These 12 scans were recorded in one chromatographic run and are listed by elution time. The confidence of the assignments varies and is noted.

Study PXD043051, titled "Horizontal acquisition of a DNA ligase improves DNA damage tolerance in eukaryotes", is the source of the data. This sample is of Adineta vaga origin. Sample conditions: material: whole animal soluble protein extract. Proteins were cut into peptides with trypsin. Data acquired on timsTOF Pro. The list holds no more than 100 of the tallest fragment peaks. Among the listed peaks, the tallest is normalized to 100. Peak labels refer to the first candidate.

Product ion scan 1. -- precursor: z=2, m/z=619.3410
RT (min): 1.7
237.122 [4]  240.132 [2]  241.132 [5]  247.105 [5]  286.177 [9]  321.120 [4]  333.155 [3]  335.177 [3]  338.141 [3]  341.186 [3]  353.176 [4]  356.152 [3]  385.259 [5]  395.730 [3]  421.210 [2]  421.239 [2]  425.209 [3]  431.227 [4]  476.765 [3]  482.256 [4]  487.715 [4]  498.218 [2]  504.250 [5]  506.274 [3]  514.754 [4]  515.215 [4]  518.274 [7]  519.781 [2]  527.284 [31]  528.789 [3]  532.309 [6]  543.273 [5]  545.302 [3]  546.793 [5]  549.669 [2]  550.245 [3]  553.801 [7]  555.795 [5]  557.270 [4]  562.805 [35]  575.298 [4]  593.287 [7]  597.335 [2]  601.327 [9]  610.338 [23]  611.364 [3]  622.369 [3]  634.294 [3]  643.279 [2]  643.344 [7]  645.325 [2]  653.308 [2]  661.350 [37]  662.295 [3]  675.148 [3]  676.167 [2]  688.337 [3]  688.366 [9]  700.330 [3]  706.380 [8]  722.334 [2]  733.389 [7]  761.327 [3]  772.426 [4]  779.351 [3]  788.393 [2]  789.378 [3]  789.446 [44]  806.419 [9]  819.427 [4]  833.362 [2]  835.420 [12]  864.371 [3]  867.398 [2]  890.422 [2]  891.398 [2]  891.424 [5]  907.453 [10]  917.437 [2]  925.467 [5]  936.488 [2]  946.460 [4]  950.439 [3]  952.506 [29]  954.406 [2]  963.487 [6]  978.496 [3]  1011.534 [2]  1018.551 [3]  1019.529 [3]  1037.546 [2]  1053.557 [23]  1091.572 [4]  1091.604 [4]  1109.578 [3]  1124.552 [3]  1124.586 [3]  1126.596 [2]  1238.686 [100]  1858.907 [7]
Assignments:
- 661.350: y5+
- 562.805: y9++
- 610.338: p-H2O++
- 835.420: b7+
- 688.366: b6-H2O+
- 706.380: b6+
- 553.801: y9-H2O++
- 643.344: y5-H2O+
- 532.309: y4+
- 963.487: b8+
- 1091.572: b9+
- 946.460: b8-NH3+
- 1124.586: y9+
What it could be:
#1 ITKSFEEQKK [tentative, 60%]

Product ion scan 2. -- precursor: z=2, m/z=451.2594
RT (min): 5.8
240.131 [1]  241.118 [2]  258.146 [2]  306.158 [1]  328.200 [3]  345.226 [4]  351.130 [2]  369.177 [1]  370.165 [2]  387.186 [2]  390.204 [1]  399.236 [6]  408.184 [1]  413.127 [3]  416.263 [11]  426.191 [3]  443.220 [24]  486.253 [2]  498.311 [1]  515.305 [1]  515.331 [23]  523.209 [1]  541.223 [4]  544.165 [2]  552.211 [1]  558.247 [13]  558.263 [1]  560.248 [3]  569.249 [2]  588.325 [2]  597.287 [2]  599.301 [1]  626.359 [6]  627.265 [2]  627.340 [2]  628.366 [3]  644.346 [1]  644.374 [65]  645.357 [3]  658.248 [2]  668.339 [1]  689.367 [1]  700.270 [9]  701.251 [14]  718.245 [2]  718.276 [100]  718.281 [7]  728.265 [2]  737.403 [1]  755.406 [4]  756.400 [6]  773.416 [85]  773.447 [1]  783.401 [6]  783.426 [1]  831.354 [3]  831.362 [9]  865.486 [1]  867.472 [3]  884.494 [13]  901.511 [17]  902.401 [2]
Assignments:
- 773.416: y7+
- 644.374: y6+
- 515.331: y5+
- 901.511: p+
- 416.263: y4+
- 626.359: y6-H2O+
- 399.236: y4-NH3+
- 345.226: y3+
- 755.406: y7-H2O+
- 328.200: y3-NH3+
- 387.186: b3+
- 486.253: b4+
- 241.118: b2-NH3+
- 597.287: b6-NH3+
- 370.165: b3-NH3+
- 258.146: b2+
- 369.177: b3-H2O+
What it could be:
#1 KEEVAGIR [fairly confident, 95%]
Further peaks fit a co-eluting peptide: AIC[Carbamidomethyl]DHMR, charge 2, m/z 451.70; its peaks: y2+ 306.158, y3+ 443.220, y4+ 558.247, y5+ 718.276, y6+ 831.362

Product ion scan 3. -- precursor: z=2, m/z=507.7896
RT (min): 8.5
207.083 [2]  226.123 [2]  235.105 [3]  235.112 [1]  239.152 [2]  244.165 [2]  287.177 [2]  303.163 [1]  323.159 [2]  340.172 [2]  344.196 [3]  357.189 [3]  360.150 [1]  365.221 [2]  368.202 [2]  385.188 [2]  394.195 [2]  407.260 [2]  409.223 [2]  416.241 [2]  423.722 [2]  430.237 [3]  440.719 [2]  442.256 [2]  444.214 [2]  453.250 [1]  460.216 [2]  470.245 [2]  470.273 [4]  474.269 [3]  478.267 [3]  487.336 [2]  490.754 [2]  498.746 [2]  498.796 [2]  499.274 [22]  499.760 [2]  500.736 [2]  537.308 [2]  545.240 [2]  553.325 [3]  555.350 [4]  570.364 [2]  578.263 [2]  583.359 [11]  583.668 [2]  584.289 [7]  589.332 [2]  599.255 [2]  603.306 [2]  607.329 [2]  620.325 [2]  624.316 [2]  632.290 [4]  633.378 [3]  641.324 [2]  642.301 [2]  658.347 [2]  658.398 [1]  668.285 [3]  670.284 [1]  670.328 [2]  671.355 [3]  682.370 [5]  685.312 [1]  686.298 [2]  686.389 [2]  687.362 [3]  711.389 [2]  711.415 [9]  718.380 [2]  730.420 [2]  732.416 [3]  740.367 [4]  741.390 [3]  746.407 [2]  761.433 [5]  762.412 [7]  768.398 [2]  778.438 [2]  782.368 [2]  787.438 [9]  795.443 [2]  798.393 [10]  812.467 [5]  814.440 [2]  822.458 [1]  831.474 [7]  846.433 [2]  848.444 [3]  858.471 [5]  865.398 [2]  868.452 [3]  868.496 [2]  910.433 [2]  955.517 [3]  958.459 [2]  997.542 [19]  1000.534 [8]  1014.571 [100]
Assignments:
- 1014.571: p+
- 499.274: p-NH3++
- 583.359: b5+
- 787.438: y6+
- 711.415: b6+
- 858.471: y7+
- 470.273: b4+
- 357.189: b3+
- 453.250: b4-NH3+
- 822.458: b7-H2O+
- 658.398: y5+
What it could be:
#1 RAELIQER [leaning, 80%]

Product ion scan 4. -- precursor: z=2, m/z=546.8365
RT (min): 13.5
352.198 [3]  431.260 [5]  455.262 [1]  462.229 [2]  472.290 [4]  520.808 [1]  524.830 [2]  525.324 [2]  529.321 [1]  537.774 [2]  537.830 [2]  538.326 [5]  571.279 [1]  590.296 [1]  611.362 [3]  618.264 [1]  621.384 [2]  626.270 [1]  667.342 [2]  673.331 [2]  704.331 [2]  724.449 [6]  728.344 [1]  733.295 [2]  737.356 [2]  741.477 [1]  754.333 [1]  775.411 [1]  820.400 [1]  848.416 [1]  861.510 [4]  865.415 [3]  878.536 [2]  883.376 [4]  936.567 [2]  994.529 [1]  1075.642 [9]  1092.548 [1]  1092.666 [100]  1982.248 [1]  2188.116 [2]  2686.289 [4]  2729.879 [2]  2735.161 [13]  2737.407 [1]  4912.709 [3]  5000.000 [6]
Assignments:
- 1092.666: p+
- 724.449: y6-NH3+
- 538.326: p-NH3++
- 431.260: y7-NH3++
- 861.510: y7-NH3+
- 472.290: y4+
- 611.362: y5-NH3+
- 352.198: b3+
- 878.536: y7+
- 537.830: p-H2O++
- 621.384: b5+
- 455.262: y4-NH3+
- 741.477: y6+
What it could be:
#1 TLHIRPISR [fairly confident, 85%]

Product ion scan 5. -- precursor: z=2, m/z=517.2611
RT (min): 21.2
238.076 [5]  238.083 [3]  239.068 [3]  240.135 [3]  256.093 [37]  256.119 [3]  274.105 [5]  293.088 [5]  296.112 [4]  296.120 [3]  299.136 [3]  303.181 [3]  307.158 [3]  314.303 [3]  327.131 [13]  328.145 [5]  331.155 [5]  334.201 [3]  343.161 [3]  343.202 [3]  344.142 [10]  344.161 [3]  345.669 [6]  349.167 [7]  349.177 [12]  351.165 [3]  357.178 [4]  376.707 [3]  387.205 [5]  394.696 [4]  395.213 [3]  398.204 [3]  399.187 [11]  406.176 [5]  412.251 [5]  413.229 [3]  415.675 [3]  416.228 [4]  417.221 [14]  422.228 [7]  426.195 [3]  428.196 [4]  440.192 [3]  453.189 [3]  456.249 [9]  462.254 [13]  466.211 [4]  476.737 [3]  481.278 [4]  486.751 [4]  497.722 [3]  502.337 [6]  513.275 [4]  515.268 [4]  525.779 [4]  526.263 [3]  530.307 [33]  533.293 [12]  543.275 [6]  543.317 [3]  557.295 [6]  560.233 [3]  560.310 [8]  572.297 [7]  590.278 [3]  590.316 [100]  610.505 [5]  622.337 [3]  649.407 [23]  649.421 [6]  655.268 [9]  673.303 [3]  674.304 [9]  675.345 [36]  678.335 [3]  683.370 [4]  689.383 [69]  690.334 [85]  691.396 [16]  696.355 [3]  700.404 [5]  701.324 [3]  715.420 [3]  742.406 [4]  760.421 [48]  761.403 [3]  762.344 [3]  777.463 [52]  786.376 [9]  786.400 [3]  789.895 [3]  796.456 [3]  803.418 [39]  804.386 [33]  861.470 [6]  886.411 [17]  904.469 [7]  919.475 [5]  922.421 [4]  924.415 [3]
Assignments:
- 590.316: y6+
- 689.383: y7+
- 760.421: y8+
- 256.093: b3-H2O+
- 462.254: y4+
- 327.131: b4-H2O+
- 533.293: y5+
- 422.228: y9-H2O++
- 861.470: y9+
- 274.105: b3+
- 357.178: int GAID
- 742.406: y8-H2O+
- 426.195: b5-H2O+
What it could be:
#1 DGTAVGAIDSK [confident, 98%]

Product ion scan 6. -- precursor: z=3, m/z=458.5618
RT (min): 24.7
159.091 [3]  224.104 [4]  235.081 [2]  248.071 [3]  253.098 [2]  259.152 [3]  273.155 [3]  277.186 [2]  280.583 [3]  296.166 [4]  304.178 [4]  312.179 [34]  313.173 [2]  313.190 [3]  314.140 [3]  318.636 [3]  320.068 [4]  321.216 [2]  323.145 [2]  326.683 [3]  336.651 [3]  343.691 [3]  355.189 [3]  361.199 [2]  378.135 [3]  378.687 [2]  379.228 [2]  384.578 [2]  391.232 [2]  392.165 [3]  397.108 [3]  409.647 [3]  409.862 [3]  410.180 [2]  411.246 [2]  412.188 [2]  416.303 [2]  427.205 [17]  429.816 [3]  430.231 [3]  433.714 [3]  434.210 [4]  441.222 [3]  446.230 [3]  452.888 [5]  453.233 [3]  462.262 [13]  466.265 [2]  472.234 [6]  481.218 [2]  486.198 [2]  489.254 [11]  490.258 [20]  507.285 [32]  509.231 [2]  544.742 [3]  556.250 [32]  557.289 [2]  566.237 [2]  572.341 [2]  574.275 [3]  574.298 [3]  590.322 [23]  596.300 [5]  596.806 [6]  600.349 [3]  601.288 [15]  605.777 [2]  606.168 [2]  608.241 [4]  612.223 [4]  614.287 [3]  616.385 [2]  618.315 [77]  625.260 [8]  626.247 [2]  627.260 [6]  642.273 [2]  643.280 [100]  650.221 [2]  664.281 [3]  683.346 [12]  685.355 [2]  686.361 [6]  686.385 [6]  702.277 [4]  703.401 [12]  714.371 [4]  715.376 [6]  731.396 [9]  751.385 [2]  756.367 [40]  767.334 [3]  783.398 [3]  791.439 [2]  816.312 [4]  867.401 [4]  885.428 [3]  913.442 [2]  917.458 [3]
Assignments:
- 643.280: y5+
- 618.315: b4+
- 756.367: y6+
- 312.179: y2+
- 556.250: y4+
- 590.322: a4+
- 490.258: b3+
- 427.205: y3+
- 601.288: b4-NH3+
- 462.262: a3+
- 703.401: a5+
- 731.396: b5+
- 452.888: p-NH3+++
- 304.178: b2+
- 714.371: b5-NH3+
- 867.401: y7-NH3+
- 159.091: imm. W
- 433.714: y7-H2O++
- 410.180: y3-NH3+
- 378.687: y6++
- 626.247: y5-NH3+
What it could be:
#1 RFWQLSEDHR [fairly confident, 95%]

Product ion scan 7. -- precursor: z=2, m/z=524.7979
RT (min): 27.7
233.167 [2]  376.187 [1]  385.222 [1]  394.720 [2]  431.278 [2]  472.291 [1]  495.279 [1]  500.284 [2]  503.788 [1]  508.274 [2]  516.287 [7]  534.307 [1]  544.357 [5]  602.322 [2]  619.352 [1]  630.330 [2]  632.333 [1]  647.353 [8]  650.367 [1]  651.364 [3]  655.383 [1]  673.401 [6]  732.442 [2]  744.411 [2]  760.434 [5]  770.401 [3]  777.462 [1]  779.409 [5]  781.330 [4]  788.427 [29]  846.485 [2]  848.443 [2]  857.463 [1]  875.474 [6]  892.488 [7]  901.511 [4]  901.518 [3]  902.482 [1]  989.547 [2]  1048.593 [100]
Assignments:
- 788.427: y6+
- 673.401: y5+
- 544.357: y4+
- 901.511: y7+
- 394.720: y6++
- 431.278: y3+
- 233.167: a2+
- 376.187: b3+
What it could be:
#1 FLDEIQKR [fairly confident, 90%]

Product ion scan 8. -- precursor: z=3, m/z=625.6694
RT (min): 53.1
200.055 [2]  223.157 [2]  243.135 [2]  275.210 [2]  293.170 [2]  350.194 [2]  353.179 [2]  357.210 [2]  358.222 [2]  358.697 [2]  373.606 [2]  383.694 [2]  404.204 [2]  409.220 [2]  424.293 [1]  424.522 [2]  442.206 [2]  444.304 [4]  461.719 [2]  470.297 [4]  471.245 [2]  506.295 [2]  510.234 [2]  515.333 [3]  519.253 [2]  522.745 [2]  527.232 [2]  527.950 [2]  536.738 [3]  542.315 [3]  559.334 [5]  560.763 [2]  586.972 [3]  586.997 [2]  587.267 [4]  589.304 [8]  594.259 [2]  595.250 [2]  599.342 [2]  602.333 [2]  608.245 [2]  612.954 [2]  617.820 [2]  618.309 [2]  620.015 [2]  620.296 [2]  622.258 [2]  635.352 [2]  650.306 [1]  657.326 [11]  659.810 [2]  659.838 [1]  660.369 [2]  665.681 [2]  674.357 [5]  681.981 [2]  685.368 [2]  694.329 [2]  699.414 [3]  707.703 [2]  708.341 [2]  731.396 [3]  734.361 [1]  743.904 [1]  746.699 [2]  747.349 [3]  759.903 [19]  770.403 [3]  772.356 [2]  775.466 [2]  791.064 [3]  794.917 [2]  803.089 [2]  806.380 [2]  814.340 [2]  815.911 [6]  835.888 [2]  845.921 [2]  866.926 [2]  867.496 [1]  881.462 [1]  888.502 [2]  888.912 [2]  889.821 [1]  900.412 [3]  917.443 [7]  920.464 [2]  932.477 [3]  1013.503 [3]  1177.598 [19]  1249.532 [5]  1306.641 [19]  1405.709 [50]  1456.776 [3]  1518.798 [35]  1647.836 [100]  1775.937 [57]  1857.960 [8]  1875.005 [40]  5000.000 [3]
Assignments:
- 1647.836: y13+
- 1775.937: y14+
- 1405.709: y11+
- 1875.005: p+
- 1518.798: y12+
- 1306.641: y10+
- 759.903: y12++
- 1177.598: y9+
- 657.326: y5-NH3+
- 589.304: y9++
- 917.443: y7+
- 815.911: y13-NH3++
- 674.357: y5+
- 559.334: y4+
- 444.304: y3+
- 470.297: b4+
- 1013.503: y8-NH3+
- 900.412: y7-NH3+
- 357.210: b3+
- 471.245: int EIVE
- 772.356: y6-NH3+
- 243.135: int EI
What it could be:
#1 VKEIVEFIQDDDRLR [confident, 98%]

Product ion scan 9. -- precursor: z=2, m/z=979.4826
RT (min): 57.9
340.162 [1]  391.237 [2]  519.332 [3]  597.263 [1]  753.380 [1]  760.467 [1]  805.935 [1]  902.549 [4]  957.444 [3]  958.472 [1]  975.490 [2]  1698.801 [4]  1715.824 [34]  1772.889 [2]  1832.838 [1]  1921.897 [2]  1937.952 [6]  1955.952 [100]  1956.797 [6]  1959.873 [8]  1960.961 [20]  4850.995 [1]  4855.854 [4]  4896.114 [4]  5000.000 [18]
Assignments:
- 1715.824: y15+
- 1698.801: y15-NH3+
- 902.549: y8+
- 519.332: y4+
- 391.237: y3+
- 340.162: int PNQ
- 760.467: y6+
What it could be:
#1 [Acetyl]-SIPNQDDEDAAQLKFPK [fairly confident, 90%]

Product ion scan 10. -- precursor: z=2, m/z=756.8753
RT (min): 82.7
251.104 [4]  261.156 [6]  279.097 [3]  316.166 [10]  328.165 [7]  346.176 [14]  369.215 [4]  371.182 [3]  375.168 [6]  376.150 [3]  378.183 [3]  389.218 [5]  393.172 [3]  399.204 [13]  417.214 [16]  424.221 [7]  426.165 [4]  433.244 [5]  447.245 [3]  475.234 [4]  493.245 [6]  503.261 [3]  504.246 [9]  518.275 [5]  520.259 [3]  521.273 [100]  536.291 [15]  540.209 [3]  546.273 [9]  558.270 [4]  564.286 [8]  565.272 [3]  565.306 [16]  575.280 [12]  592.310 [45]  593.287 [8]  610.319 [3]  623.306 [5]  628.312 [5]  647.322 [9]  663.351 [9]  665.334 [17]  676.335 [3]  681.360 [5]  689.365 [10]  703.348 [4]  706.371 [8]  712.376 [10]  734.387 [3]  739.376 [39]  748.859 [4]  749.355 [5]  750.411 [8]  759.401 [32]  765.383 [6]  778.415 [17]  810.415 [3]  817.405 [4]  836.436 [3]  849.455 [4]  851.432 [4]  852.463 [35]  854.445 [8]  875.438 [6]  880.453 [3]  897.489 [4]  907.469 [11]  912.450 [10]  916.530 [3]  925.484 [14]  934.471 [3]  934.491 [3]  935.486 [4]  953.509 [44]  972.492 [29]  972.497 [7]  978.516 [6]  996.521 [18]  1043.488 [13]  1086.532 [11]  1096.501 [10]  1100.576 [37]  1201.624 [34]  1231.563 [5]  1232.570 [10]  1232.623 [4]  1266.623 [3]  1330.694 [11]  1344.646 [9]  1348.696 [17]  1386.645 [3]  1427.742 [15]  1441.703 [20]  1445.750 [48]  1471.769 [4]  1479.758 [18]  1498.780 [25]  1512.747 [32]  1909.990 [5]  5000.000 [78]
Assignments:
- 1512.747: p+
- 1441.703: y12+
- 1043.488: y8+
- 1086.532: b10-H2O+
- 912.450: y7+
- 1344.646: y11+
- 765.383: y6+
- 623.306: y10++
- 369.215: b4+
What it could be:
#1 APVTTMFENIFDK [leaning, 80%]
Further peaks fit a co-eluting peptide: DYFNPYFGSVFR, charge 2, m/z 756.35; its peaks: b2+ 279.097, b3+ 426.165, b4+ 540.209, y6+ 712.376, y8+ 972.497

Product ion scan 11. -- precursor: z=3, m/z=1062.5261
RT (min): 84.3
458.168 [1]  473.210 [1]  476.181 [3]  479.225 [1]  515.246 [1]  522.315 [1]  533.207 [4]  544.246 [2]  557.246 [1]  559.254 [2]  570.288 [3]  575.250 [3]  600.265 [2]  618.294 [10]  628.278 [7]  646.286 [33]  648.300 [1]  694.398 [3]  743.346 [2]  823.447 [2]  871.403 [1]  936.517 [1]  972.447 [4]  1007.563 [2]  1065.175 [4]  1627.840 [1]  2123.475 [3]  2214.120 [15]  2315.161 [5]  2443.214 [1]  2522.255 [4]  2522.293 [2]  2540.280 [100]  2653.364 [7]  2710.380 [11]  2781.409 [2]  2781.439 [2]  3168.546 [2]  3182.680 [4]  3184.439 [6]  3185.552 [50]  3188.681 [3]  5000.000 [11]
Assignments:
- 3185.552: p+
- 2214.120: y19+
- 972.447: b10+
- 694.398: y6+
- 823.447: y7+
- 1007.563: y9+
- 2781.409: y25+
- 522.315: y4+
- 1627.840: y14+
- 936.517: y8+
What it could be:
#1 ASDMTGLPQAPNDFLTYQEVAIETAHPIR [fairly confident, 90%]

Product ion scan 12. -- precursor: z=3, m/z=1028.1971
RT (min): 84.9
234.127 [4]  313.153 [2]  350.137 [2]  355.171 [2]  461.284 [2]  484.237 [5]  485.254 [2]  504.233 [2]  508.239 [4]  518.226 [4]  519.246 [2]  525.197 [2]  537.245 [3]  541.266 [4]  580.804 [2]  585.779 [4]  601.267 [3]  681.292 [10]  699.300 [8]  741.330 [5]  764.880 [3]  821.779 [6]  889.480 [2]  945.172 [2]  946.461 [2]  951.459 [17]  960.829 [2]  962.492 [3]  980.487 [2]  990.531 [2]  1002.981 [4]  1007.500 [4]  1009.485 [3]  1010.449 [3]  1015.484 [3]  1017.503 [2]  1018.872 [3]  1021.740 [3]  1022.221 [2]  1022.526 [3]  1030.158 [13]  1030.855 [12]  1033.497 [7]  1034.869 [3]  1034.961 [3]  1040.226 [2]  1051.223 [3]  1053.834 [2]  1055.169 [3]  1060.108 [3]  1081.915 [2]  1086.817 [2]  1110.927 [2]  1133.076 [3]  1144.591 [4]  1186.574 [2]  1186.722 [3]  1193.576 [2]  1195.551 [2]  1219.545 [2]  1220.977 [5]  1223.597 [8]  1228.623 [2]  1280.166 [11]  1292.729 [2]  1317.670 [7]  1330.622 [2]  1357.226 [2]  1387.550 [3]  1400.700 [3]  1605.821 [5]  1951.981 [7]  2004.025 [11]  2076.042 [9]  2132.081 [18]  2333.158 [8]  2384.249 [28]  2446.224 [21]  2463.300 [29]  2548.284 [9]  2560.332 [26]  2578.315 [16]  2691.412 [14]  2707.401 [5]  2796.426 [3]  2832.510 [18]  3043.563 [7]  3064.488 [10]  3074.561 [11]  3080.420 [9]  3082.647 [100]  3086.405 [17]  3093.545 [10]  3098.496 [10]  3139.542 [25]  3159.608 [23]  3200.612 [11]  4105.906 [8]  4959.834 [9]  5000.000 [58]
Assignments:
- 2132.081: b20+
- 951.459: y8+
- 2004.025: b19+
- 741.330: y6+
- 1022.526: b9+
What it could be:
#1 GIEYSYPVLAFHGTAVANIQPIC[Carbamidomethyl]ETGFK [doubtful, 30%]